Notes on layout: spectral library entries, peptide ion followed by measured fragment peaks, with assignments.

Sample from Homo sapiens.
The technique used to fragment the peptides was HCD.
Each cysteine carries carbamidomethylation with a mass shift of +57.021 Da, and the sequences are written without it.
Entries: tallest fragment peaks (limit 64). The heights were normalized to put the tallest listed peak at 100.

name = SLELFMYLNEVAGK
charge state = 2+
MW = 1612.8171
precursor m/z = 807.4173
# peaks
peak(102.06, 10) "imm(E)"
peak(110.07, 12)
peak(120.08, 41) "imm(F)"
peak(129.10, 19) "y1-H2O"
peak(130.09, 10) "y1-NH3"
peak(136.08, 16) "imm(Y)"
peak(143.12, 9) "internal VA-CO"
peak(147.11, 16) "y1"
peak(159.11, 11)
peak(171.11, 5) "internal VA"
peak(173.13, 100) "a2"
peak(183.11, 4) "b2-H2O"
peak(183.15, 3)
peak(187.11, 5) "y2-NH3"
peak(197.13, 4)
peak(199.18, 3)
peak(201.12, 99) "b2"
peak(204.13, 18) "y2"
peak(215.14, 18) "internal LE-CO"
peak(229.12, 4) "internal EV"
peak(231.10, 4)
peak(233.16, 5)
peak(235.11, 4)
peak(243.13, 19) "internal LE"
peak(244.09, 12) "internal NE"
peak(244.17, 4)
peak(257.12, 3)
peak(275.17, 26) "y3"
peak(312.16, 6) "b3-H2O"
peak(330.17, 92) "b3"
peak(332.11, 3)
peak(340.15, 3)
peak(343.16, 4) "internal NEV"
peak(357.18, 4) "internal LNE"
peak(372.19, 5)
peak(374.24, 15) "y4"
peak(397.25, 3)
peak(414.20, 3) "internal NEVA"
peak(415.25, 4) "a4"
peak(425.24, 5) "b4-H2O"
peak(441.21, 3)
peak(442.18, 3)
peak(443.25, 19) "b4"
peak(459.22, 5)
peak(498.20, 3)
peak(498.27, 3)
peak(503.29, 4) "y5"
peak(520.24, 4)
peak(562.32, 4) "a5"
peak(572.31, 5) "b5-H2O"
peak(574.29, 3)
peak(590.31, 4) "b5"
peak(617.32, 22) "y6"
peak(730.41, 23) "y7"
peak(750.36, 4)
peak(893.47, 47) "y8"
peak(943.50, 4)
peak(976.55, 4)
peak(1024.51, 53) "y9"
peak(1171.58, 46) "y10"
peak(1173.56, 5)
peak(1284.68, 23) "y11"
peak(1285.66, 11)
peak(1413.69, 6) "y12"
Match probability: 99%

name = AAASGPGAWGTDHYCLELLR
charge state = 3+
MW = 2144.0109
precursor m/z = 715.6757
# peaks
peak(101.07, 9)
peak(110.07, 35) "imm(H)"
peak(115.09, 68) "a2"
peak(120.08, 49)
peak(127.09, 11) "internal GP-CO"
peak(129.10, 22)
peak(131.08, 8) "internal AS-CO"
peak(136.08, 25) "imm(Y)"
peak(143.08, 100) "b2"
peak(155.08, 18) "internal GP"
peak(159.08, 14) "internal AS"
peak(159.09, 21) "imm(W)"
peak(169.10, 21)
peak(175.12, 14) "y1"
peak(185.13, 10)
peak(198.09, 19)
peak(203.12, 12)
peak(212.10, 11) "internal GPG"
peak(214.12, 32) "b3"
peak(226.12, 15) "internal PGA"
peak(231.11, 12)
peak(237.12, 30)
peak(249.12, 15)
peak(269.12, 19)
peak(283.14, 14) "b4-H2O"
peak(287.13, 9) "internal AASG"
peak(301.15, 10) "b4"
peak(340.16, 10) "b5-H2O"
peak(352.16, 14)
peak(596.62, 26)
peak(596.95, 36)
peak(605.75, 9)
peak(615.63, 10)
peak(639.30, 16)
peak(681.33, 10)
peak(688.83, 29) "y11^2"
peak(689.33, 30) "y11^2 iso1"
peak(730.34, 47)
peak(750.37, 12)
peak(750.86, 14)
peak(773.36, 9) "y12-NH3^2"
peak(781.87, 50) "y12^2"
peak(782.37, 53) "y12^2 iso1"
peak(784.88, 11)
peak(803.44, 20) "y6"
peak(806.41, 12)
peak(817.39, 15) "y13^2"
peak(817.89, 18) "y13^2 iso1"
peak(843.42, 9)
peak(845.90, 25) "y14^2"
peak(846.40, 28) "y14^2 iso1"
peak(885.92, 11) "y15-NH3^2"
peak(894.43, 76) "y15^2"
peak(897.44, 21)
peak(922.94, 51) "y16^2"
peak(925.95, 18)
peak(957.95, 11) "y17-NH3^2"
peak(966.47, 49) "y17^2"
peak(966.95, 50)
peak(969.46, 14)
peak(1001.98, 21) "y18^2"
peak(1103.56, 19) "y8"
peak(1219.61, 9)
peak(1376.65, 26) "y11"
Match probability: 99%

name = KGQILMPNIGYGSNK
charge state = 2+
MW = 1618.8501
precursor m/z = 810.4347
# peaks
peak(101.07, 14) "imm(Q)"
peak(110.07, 11)
peak(120.08, 20)
peak(129.10, 60) "y1-H2O"
peak(130.09, 11) "y1-NH3"
peak(136.08, 23) "imm(Y)"
peak(147.11, 25) "y1"
peak(171.11, 7) "internal IG"
peak(175.12, 19)
peak(186.09, 11) "internal GQ"
peak(199.18, 7)
peak(201.12, 10)
peak(212.10, 10) "internal PN"
peak(226.12, 9)
peak(242.15, 7) "internal QI"
peak(244.13, 8) "y2-NH3"
peak(244.16, 16)
peak(252.14, 8)
peak(261.16, 14) "y2"
peak(272.17, 14)
peak(297.16, 13) "b3-NH3"
peak(299.17, 16) "internal GQI"
peak(314.18, 9) "b3"
peak(334.14, 11)
peak(342.20, 11)
peak(348.19, 11) "y3"
peak(399.27, 20) "a4"
peak(405.21, 18) "y4"
peak(410.24, 8) "b4-NH3"
peak(427.27, 25) "b4"
peak(442.27, 14)
peak(497.28, 8)
peak(512.36, 12) "a5"
peak(523.33, 8) "b5-NH3"
peak(540.35, 20) "b5"
peak(541.35, 12)
peak(558.31, 7)
peak(568.27, 11) "y5"
peak(625.29, 33) "y6"
peak(654.37, 8) "b6-NH3"
peak(671.39, 46) "b6"
peak(738.37, 7) "y7"
peak(740.37, 18)
peak(801.42, 10) "p-H2O^2"
peak(801.92, 19) "p-NH3^2"
peak(852.42, 7) "y8"
peak(854.46, 23)
peak(882.48, 8) "b8"
peak(932.45, 13) "y9-NH3"
peak(949.47, 100) "y9"
peak(963.52, 8)
peak(995.57, 9) "b9"
peak(1052.58, 7) "b10"
peak(1076.59, 9)
peak(1080.51, 32) "y10"
peak(1087.54, 7)
peak(1144.63, 8)
peak(1174.55, 7)
peak(1193.60, 30) "y11"
peak(1195.60, 10)
peak(1215.65, 7) "b11"
peak(1255.61, 12)
peak(1306.67, 8) "y12"
peak(1491.75, 8) "y14"
Match probability: 99%

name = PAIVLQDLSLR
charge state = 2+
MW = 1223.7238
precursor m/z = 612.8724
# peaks
peak(110.07, 1)
peak(120.08, 6)
peak(129.10, 1)
peak(133.09, 1)
peak(141.10, 30) "a2"
peak(147.11, 1)
peak(169.10, 96) "b2"
peak(173.13, 1) "internal LS-CO"
peak(175.12, 9) "y1"
peak(185.13, 1) "internal AI"
peak(185.17, 8) "internal IV-CO"
peak(199.18, 4)
peak(201.12, 1) "internal LS"
peak(213.16, 7) "internal IV"
peak(227.18, 1)
peak(239.10, 2)
peak(242.15, 1) "internal LQ"
peak(244.09, 1) "internal QD"
peak(254.19, 4) "a3"
peak(268.17, 2)
peak(271.18, 1) "y2-NH3"
peak(282.18, 68) "b3"
peak(284.01, 2)
peak(284.20, 1) "internal AIV"
peak(285.01, 1)
peak(288.20, 4) "y2"
peak(299.06, 2)
peak(316.15, 2) "internal DLS"
peak(353.26, 17) "a4"
peak(355.07, 7)
peak(357.07, 11)
peak(357.18, 2)
peak(375.23, 7) "y3"
peak(381.25, 28) "b4"
peak(466.34, 2) "a5"
peak(488.32, 27) "y4"
peak(494.33, 7) "b5"
peak(528.82, 1) "y9^2"
peak(586.32, 2) "y5-NH3"
peak(603.35, 22) "y5"
peak(605.36, 1) "b6-NH3"
peak(622.39, 1) "b6"
peak(713.39, 1) "y6-H2O"
peak(714.39, 6) "y6-NH3"
peak(731.41, 51) "y6"
peak(737.42, 2) "b7"
peak(750.88, 1)
peak(757.46, 2)
peak(819.96, 1)
peak(827.46, 4) "y7-NH3"
peak(844.49, 100) "y7"
peak(870.52, 1)
peak(889.23, 1)
peak(926.53, 2) "y8-NH3"
peak(943.56, 84) "y8"
peak(953.56, 1)
peak(993.18, 1)
peak(999.59, 5)
peak(1056.64, 53) "y9"
peak(1127.68, 23) "y10"
peak(1129.70, 2)
peak(1225.65, 1)
Match probability: 99%